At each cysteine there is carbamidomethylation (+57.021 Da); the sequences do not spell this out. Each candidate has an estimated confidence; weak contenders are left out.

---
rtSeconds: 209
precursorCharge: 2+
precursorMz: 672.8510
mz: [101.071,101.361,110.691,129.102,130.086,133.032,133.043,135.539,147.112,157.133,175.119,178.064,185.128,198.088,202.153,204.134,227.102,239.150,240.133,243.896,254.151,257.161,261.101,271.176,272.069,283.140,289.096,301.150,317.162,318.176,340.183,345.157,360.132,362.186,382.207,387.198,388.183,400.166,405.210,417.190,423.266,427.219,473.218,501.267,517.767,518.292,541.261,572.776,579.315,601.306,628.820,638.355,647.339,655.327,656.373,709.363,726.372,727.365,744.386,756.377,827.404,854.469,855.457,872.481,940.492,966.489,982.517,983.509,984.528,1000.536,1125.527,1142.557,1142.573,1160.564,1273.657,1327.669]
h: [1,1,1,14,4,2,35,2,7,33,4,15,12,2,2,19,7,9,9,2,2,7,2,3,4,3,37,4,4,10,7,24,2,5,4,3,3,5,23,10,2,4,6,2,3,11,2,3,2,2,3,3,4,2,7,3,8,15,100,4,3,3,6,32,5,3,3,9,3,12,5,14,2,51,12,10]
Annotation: 147.11 y1 | 204.13 y2 | 318.18 y3 | 405.21 y4 | 518.29 y5 | 647.34 y6 | 744.39 y7 | 872.48 y8 | 1000.54 y9 | 1160.56 y10 | 1273.66 y11 | 185.13 b2 | 345.16 b3 | 473.22 b4 | 601.31 b5 | 827.40 b7 | 940.49 b8 | 129.10 y1-H2O | 130.09 y1-NH3 | 301.15 y3-NH3 | 387.20 y4-H2O | 388.18 y4-NH3 | 501.27 y5-NH3 | 726.37 y7-H2O | 727.37 y7-NH3 | 854.47 y8-H2O | 855.46 y8-NH3 | 982.52 y9-H2O | 983.51 y9-NH3 | 1142.56 y10-H2O | 628.82 y11-NH3++ | 157.13 a2 | 317.16 a3 | 227.10 internal PE | 257.16 internal QK | 261.10 internal CQ-CO | 289.10 internal CQ | 340.18 internal PEI | 417.19 internal CQK | 427.22 internal PEIS | 541.26 internal PEISN | 101.07 Q immonium | 133.04 C(cam) immonium
Interpretation: ALCQKPEISNGK
Certainty: 99%
Modified residues: only the fixed ones; Error: +0.5 ppm; Bonds covered: 11 of 11; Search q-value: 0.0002

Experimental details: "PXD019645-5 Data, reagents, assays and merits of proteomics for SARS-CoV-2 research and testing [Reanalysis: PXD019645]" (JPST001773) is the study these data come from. Digestion enzyme: trypsin. MS used: Orbitrap Fusion Lumos.